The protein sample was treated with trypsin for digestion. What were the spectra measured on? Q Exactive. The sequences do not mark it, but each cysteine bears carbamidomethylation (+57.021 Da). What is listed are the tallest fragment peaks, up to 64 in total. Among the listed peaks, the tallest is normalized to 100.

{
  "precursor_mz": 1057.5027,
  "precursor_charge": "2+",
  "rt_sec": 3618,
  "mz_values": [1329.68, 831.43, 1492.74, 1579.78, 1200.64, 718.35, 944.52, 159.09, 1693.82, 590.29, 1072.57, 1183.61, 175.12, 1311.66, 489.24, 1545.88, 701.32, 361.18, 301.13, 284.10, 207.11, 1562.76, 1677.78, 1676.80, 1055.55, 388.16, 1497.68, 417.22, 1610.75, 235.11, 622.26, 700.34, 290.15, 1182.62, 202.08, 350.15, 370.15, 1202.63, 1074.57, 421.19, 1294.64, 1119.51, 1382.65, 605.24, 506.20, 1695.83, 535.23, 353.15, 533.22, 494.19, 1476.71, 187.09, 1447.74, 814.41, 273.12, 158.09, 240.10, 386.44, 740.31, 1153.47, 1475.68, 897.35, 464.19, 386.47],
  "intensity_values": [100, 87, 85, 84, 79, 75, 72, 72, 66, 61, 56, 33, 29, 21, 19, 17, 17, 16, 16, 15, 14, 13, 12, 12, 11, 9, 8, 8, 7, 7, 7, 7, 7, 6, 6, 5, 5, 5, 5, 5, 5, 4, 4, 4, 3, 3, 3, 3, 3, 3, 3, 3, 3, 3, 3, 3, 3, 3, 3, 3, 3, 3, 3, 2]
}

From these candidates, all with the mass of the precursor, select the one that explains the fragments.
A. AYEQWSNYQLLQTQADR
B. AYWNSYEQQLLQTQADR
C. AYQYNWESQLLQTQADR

Answer B: AYWNSYEQQLLQTQADR.

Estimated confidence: very high, 99%
Ions assigned: 175.12 [y1], 290.15 [y2], 361.18 [y3], 489.24 [y4], 590.29 [y5], 718.35 [y6], 831.43 [y7], 944.52 [y8], 1072.57 [y9], 1200.64 [y10], 1329.68 [y11], 1492.74 [y12], 1579.78 [y13], 1693.82 [y14], 235.11 [b2], 421.19 [b3], 535.23 [b4], 622.26 [b5], 158.09 [y1-NH3], 273.12 [y2-NH3], 700.34 [y6-H2O], 701.32 [y6-NH3], 814.41 [y7-NH3], 1055.55 [y9-NH3], 1182.62 [y10-H2O], 1183.61 [y10-NH3], 1311.66 [y11-H2O], 1562.76 [y13-NH3], 1676.80 [y14-NH3], 605.24 [b5-NH3], 897.35 [b7-NH3], 207.11 [a2], 202.08 [internal-NS], 301.13 [internal-WN], 350.15 [internal-YW], 370.15 [internal-WNS-H2O], 388.16 [internal-WNS], 464.19 [internal-YWN], 494.19 [internal-NSYE], 159.09 [imm. W]